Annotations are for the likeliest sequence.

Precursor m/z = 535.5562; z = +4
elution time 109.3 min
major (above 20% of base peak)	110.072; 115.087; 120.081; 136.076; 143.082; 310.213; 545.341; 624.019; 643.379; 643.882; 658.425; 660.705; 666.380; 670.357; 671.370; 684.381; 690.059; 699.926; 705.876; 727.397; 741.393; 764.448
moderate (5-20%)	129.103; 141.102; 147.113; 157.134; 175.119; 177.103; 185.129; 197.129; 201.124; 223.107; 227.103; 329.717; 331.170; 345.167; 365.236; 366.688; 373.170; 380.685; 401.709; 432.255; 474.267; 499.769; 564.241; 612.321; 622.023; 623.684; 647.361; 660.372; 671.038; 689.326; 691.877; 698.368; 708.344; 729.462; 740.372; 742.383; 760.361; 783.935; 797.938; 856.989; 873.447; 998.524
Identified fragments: 147.113 y1; 432.255 y3; 545.341 y4; 658.425 y5; 329.717 y5^2; 729.462 y6; 365.236 y6^2; 643.379 y11^2; 699.926 y12^2; 764.448 y13^2; 856.989 y15^2; 666.380 y17^3; 690.059 y18^3; 143.082 b2; 612.321 b6; 670.357 b12^2; 705.876 b13^2; 741.393 b14^2; 797.938 b15^2; 622.023 b17^3; 129.103 y1-18; 115.087 a2; 157.134 internal-AI-28; 185.129 internal-AI; 201.124 internal-LS; 643.882 y11^2 13C
Hits:
  AAQRGQELSRLEAAILREK | 99%
Monoisotopic mass: 2138.1920 Da
Mass error: +1.7 ppm
Matched intensity: 56%
Cleavages seen: 13 of 18
Organism: Homo sapiens
Order not fixed by the main ion series: Q3-R4, G5-Q6, S9-E12

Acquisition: The sample under study is from Homo sapiens. The sample: material: stimulated saliva; extract: LysC and trypsin digest; method: nano-LC C18 reversed phase, Q Exactive HF, top12 DDA HCD. Cleavage enzyme: trypsin. The method of fragmentation was HCD.